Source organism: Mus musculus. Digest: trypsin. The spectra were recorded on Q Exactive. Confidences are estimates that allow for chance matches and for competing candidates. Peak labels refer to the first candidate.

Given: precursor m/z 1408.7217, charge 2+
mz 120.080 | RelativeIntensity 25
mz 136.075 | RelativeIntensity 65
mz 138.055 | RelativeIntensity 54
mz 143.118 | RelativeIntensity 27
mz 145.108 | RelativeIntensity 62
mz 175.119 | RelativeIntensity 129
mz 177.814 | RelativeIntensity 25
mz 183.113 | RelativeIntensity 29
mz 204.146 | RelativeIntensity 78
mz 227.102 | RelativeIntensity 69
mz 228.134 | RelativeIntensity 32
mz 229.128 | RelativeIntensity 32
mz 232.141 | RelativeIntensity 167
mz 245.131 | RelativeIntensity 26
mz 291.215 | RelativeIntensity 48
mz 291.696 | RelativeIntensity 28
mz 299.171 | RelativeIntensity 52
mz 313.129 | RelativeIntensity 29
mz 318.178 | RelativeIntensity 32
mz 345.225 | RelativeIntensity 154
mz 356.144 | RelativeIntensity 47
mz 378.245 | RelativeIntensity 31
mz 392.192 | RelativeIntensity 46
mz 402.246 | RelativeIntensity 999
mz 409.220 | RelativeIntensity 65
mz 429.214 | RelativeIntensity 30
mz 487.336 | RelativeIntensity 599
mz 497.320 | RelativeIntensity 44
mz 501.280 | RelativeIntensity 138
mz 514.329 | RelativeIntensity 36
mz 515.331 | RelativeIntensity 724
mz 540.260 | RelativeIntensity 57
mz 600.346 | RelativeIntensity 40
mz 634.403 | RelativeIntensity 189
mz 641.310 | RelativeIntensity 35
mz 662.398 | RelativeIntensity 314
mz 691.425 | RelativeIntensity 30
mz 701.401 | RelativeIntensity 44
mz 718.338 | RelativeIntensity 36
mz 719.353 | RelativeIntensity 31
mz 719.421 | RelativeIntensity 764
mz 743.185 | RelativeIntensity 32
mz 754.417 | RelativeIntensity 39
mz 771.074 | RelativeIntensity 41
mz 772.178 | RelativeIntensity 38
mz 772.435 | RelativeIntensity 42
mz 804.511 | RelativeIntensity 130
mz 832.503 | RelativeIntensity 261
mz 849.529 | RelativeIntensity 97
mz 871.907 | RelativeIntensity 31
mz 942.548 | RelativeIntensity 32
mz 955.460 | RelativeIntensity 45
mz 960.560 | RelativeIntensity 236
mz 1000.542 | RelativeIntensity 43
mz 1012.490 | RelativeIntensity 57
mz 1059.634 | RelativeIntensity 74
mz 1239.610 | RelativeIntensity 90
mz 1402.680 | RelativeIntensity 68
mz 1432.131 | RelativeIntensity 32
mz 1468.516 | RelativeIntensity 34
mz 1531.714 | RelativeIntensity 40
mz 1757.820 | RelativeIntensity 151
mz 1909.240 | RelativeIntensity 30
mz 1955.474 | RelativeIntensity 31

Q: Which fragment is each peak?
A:
mz,ion
175.12,y1+ +R
409.22,y3+ +YA
540.26,y4+ +M
641.31,y5+ +T
955.46,y8+ +LSN
1012.49,y9+ +G
1239.61,y12+ +GGL
1402.68,y13+ +Y
1531.71,y14+ +E
1757.82,y16+ +PE
232.14,b1+ +[iTRAQ4plex]-S
345.23,b2+ +L
402.25,b3+ +G
515.33,b4+ +L
662.40,b5+ +F
719.42,b6+ +G
832.50,b7+ +I
960.56,b8+ +Q
1059.63,b9+ +V
229.13,y2-NH3+
392.19,y3-NH3+
497.32,b4-H2O+
701.40,b6-H2O+
942.55,b8-H2O+
204.15,a1+
487.34,a4+
634.40,a5+
691.43,a6+
804.51,a7+
227.10,int PE
228.13,int QV
299.17,int GIQ
356.14,int PEE
120.08,immonium F
136.08,immonium Y
145.11,intact tag

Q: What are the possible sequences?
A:
  [iTRAQ4plex]-SLGLFGIQVPEEYGGLGLSNTMYAR 99%

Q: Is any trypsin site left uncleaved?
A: It has none.

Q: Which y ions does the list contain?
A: y1, y3, y4, y5, y8, y9, y12, y13, y14 and y16.

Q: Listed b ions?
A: b1, b2, b3, b4, b5, b6, b7, b8 and b9.

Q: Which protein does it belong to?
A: Complex I assembly factor ACAD9, mitochondrial (Acad9, Q8JZN5), residues 107 to 131.